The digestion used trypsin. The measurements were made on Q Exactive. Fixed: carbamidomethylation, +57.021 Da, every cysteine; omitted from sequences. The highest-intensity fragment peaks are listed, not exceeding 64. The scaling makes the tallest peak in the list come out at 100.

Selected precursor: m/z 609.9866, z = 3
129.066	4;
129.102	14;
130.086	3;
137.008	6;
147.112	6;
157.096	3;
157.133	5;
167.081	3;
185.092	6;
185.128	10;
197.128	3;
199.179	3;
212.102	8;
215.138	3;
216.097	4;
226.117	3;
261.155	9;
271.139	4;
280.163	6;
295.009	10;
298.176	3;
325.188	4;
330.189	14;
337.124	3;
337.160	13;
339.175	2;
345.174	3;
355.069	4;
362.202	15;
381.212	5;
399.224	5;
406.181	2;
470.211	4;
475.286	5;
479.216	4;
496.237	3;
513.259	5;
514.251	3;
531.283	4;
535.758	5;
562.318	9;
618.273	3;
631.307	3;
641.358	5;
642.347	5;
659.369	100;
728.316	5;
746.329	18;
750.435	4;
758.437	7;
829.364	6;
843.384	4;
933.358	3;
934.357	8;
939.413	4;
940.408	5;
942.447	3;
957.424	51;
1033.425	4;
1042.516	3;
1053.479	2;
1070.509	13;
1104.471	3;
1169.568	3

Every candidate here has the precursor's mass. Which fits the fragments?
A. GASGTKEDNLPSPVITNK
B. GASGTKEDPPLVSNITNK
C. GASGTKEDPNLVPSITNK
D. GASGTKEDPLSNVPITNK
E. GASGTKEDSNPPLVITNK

GASGTKEDPNLVPSITNK, labeled C.

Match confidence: 0.99
Labelled peaks: 129.07 (b2), 129.10 (y1-H2O), 130.09 (y1-NH3), 147.11 (y1), 157.10 (int. PS-CO), 167.08 (int. PS-H2O), 185.09 (int. PS), 197.13 (int. VP), 212.10 (int. PN), 215.14 (int. IT), 216.10 (b3), 261.16 (y2), 280.16 (int. PSI-H2O), 298.18 (int. PSI), 325.19 (int. PNL), 330.19 (y6 2+), 345.17 (y3-NH3), 362.20 (y3), 399.22 (int. PSIT), 470.21 (b10-H2O 2+), 475.29 (y4), 479.22 (b10 2+), 535.76 (b11 2+), 562.32 (y5), 631.31 (b7), 641.36 (y6-H2O), 642.35 (y6-NH3), 659.37 (y6), 728.32 (b8-H2O), 746.33 (b8), 758.44 (y7), 843.38 (b9), 939.41 (b10-H2O), 957.42 (b10), 1042.52 (a11), 1053.48 (b11-NH3), 1070.51 (b11), 1169.57 (b12)